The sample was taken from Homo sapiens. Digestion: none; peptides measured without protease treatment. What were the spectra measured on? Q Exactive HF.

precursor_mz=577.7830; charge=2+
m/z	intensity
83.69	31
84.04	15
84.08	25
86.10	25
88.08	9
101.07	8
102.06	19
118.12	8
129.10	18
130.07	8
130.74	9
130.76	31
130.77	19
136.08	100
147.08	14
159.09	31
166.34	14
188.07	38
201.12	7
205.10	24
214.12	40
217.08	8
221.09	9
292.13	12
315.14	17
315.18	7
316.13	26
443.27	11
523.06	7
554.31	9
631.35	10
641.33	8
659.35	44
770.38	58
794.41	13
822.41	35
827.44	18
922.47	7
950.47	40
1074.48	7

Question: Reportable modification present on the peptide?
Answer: Nope.

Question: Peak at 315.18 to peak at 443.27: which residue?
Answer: The gap comes to 128.09. The residue that fits is lysine (K), residue mass 128.09.

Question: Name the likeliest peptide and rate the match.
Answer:
- RSAKSEYQW (confidence 99%)

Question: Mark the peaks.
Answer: immonium E-H2O (84.04), immonium K-NH3 (84.08), immonium Q (101.07), immonium E (102.06), immonium Y (136.08), immonium W (159.09), y1 (205.10), y2-H2O (315.14), b3 (315.18), y2-NH3 (316.13), b4 (443.27), a6 (631.35), b6-H2O (641.33), b6 (659.35), b7 (822.41), b8 (950.47)

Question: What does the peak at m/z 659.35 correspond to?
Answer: Assignment for m/z 659.35: b6, i.e. the first 6 residues (RSAKSE), charge 1+.